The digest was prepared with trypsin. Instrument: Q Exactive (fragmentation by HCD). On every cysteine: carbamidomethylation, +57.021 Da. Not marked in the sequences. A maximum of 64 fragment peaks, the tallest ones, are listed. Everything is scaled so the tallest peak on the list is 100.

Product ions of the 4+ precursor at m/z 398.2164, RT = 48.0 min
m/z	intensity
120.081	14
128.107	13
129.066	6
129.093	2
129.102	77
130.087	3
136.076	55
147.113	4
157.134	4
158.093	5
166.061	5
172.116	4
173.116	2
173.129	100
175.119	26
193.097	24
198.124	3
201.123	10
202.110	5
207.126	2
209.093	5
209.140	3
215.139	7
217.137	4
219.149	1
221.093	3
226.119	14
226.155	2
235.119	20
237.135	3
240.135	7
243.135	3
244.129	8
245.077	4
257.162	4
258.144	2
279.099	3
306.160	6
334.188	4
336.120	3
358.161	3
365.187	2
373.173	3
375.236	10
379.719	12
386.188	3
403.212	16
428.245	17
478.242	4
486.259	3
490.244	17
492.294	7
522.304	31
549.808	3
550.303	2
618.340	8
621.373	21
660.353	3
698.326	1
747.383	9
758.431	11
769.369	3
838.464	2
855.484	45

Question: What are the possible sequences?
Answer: SIAGYDKPHVFTVR 0.99

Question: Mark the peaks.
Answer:
120.08: imm. F
129.07: int. AG
136.08: imm. Y
158.09: y1-NH3
173.13: a2
175.12: y1
193.10: int. GY-CO
201.12: b2
207.13: int. PH-CO
209.14: int. HV-CO
221.09: int. GY
226.16: int. KP
235.12: int. PH
237.14: int. HV
244.13: int. DK
257.16: y2-NH3
279.10: int. YD
334.19: int. PHV
336.12: int. GYD
375.24: y3
379.72: y6++
428.25: y7++
478.24: int. DKPH
492.29: y8++
522.30: y4
549.81: y9++
621.37: y5
758.43: y6
838.46: y7-NH3
855.48: y7

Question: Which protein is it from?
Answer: Coenzyme A disulfide reductase, putative (TDE_0153, Q73RD6), residues 123 to 136.